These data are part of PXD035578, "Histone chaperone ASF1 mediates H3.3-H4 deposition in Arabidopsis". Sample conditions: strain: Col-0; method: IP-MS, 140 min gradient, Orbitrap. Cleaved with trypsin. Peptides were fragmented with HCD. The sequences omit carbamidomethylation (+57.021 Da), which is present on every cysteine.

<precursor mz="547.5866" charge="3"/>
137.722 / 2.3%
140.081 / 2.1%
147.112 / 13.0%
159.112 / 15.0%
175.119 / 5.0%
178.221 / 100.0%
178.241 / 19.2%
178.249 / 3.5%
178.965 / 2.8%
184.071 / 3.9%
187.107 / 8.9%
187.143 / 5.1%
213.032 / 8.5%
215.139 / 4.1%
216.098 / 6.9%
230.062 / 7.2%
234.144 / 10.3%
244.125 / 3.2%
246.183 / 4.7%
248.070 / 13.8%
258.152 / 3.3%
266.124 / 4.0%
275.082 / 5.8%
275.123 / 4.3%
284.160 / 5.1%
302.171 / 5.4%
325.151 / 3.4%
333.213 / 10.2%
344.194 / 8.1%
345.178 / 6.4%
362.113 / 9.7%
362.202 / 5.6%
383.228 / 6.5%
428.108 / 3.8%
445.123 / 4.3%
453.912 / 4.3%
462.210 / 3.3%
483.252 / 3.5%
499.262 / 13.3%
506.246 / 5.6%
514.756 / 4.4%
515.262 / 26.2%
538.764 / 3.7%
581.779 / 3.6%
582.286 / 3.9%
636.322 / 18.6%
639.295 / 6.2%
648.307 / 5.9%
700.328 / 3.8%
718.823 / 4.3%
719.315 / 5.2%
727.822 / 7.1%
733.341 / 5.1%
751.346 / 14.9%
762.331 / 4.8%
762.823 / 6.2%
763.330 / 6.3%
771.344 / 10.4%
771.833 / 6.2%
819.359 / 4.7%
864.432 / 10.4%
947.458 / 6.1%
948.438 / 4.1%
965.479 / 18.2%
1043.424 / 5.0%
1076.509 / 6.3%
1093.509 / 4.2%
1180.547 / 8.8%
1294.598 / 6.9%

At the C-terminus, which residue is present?
K (lysine).

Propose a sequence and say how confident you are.
VSCNSQTLDHHQSK, probability 0.99

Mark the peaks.
* 147.112 = y1
* 159.112 = a2
* 187.107 = b2
* 187.143 = int(TL-CO)
* 215.139 = int(TL)
* 216.098 = int(SQ)
* 234.144 = y2
* 248.070 = int(SC)
* 266.124 = int(HQ)
* 275.082 = int(CN)
* 275.123 = int(HH)
* 344.194 = y3-H2O
* 345.178 = y3-NH3
* 362.113 = int(SCN)
* 362.202 = y3
* 499.262 = y4
* 538.764 = y9-NH3²⁺
* 581.779 = y10-H2O²⁺
* 582.286 = y10-H2O²⁺ iso1
* 636.322 = y5
* 639.295 = y11-NH3²⁺
* 718.823 = y12-H2O²⁺
* 719.315 = y12-NH3²⁺
* 727.822 = y12²⁺
* 733.341 = y6-H2O
* 751.346 = y6
* 762.331 = y13-H2O²⁺
* 762.823 = y13-NH3²⁺
* 763.330 = y13-NH3²⁺ iso1
* 771.344 = y13²⁺
* 864.432 = y7
* 947.458 = y8-H2O
* 965.479 = y8
* 1076.509 = y9-NH3
* 1294.598 = y11

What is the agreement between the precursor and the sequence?
m/z (calc) = 547.5864; error = +0.4 ppm.